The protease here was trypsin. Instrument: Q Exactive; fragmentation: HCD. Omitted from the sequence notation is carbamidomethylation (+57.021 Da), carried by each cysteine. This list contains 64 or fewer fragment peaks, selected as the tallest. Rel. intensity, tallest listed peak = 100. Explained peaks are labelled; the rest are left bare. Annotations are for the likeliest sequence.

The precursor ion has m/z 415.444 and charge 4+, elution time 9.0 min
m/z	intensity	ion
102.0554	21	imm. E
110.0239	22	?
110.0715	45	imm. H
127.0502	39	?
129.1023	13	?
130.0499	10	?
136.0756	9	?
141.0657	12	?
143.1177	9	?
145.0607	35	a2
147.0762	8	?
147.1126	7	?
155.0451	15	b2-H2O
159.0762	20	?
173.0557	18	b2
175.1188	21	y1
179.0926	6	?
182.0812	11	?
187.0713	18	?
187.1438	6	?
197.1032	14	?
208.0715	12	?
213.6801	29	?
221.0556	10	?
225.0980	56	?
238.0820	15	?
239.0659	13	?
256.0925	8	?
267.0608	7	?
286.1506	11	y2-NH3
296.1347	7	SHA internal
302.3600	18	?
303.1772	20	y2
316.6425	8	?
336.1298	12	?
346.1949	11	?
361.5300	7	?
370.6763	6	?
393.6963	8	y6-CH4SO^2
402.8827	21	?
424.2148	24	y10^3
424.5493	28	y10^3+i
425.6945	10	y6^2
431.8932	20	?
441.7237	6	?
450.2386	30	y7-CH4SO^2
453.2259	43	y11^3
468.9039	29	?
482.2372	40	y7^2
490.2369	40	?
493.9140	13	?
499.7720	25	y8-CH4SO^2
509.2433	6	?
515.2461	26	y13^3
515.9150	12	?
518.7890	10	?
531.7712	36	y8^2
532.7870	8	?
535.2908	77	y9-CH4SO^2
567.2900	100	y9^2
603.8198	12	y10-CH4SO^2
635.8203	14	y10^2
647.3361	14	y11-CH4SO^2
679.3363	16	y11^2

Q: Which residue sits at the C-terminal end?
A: The residue is arginine (R).

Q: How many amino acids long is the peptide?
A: Length: 14 residues.

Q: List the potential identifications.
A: DGESHAVIRDEM[+15.9949]QR
Est. probability: 99%

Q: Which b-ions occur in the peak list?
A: b2.

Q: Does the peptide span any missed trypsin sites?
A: 1, located after R9.